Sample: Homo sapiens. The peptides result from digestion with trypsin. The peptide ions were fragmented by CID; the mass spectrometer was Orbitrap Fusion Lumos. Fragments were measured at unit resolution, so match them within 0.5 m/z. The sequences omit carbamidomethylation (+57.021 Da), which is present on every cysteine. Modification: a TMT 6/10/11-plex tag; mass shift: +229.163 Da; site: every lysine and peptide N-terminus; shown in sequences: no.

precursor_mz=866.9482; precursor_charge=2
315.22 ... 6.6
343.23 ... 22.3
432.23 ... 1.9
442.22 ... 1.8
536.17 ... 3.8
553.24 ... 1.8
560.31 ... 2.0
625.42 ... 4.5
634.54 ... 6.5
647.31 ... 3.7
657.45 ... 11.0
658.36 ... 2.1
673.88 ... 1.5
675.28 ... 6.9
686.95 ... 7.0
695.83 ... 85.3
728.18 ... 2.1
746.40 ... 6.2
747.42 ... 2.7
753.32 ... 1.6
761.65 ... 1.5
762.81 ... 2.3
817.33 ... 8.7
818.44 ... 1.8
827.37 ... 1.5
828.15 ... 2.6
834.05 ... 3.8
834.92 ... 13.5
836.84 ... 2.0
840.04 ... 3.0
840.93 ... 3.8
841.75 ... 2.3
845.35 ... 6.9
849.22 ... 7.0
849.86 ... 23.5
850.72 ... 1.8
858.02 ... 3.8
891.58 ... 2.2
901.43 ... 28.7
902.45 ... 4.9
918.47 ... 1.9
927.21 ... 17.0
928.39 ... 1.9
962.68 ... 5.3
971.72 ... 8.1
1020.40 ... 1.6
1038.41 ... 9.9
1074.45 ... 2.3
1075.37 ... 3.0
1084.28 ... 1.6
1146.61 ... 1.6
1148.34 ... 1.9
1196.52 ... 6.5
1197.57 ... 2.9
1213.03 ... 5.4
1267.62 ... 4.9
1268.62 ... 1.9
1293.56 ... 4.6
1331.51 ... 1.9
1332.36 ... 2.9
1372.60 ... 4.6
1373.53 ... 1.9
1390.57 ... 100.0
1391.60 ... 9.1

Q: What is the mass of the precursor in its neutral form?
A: A neutral mass of 1731.882 Da follows from (m/z − 1.00728) × 2.

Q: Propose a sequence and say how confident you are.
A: IPPGTPIYECNSR
Certainty: 0.99

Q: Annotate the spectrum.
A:
ion	m/z
y_12+	1390.57
y_12++	695.83
b_1+	343.23
y_8+	1038.41
y_12+ iso1	1391.60
a_1+	315.22
y_10+	1196.52
y_12-H2O+	1372.60
y_11+	1293.56
precursor-H2O++	858.02
y_4+	536.17
y_8-H2O+	1020.40

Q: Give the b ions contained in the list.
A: b1.

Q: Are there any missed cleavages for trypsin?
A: None were missed.

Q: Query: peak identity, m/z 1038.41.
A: The peak at m/z 1038.41 is assigned to y_8+, which represents the last 8 residues (PIYECNSR), charge 1+.